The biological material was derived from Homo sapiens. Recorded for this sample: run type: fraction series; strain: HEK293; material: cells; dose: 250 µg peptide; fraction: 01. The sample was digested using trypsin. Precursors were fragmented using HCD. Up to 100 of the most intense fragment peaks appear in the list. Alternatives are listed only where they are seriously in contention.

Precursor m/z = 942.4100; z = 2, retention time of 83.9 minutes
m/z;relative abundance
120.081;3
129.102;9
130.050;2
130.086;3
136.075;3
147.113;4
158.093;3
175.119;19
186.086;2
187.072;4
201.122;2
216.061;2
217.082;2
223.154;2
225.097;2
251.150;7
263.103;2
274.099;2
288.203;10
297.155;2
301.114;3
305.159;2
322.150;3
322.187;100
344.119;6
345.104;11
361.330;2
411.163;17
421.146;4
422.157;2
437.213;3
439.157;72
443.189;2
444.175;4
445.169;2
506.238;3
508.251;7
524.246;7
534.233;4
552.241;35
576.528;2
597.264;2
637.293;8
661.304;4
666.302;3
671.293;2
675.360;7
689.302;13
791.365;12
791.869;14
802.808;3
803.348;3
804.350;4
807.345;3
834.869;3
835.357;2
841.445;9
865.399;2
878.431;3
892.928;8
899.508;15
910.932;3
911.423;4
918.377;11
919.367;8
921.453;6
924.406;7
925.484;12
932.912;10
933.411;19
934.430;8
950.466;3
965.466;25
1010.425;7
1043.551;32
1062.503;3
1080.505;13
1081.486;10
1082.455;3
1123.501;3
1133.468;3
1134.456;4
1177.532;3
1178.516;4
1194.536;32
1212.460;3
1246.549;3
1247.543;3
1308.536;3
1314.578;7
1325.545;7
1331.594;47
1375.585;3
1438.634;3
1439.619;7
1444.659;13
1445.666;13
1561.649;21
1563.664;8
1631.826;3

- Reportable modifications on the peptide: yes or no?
  Yes, the peptide has carbamylation on the N-terminus.

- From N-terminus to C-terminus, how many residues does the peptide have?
  It has 16 residues.

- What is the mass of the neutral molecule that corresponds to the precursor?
  From (m/z − 1.00728) × 2 we get 1882.805 Da.

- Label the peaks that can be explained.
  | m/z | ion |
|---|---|
| 175.119 | y1 |
| 322.187 | y2 |
| 437.213 | y3 |
| 508.251 | y4 |
| 637.293 | y5 |
| 878.431 | y7 |
| 965.466 | y8 |
| 1080.505 | y9 |
| 1194.536 | y10 |
| 1331.594 | y11 |
| 666.302 | y11++ |
| 791.365 | y13++ |
| 919.367 | b8 |
| 1134.456 | b10 |
| 1247.543 | b11 |
| 158.093 | y1-NH3 |
| 305.159 | y2-NH3 |
| 1314.578 | y11-NH3 |
| 933.411 | parent-H2O++ |
| 445.169 | int. NDSQ |
| 120.081 | immonium F |
| 791.869 | y13++ isotope |

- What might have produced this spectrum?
  (+43.01)-SGDHLHNDSQIEADFR (confidence 99%)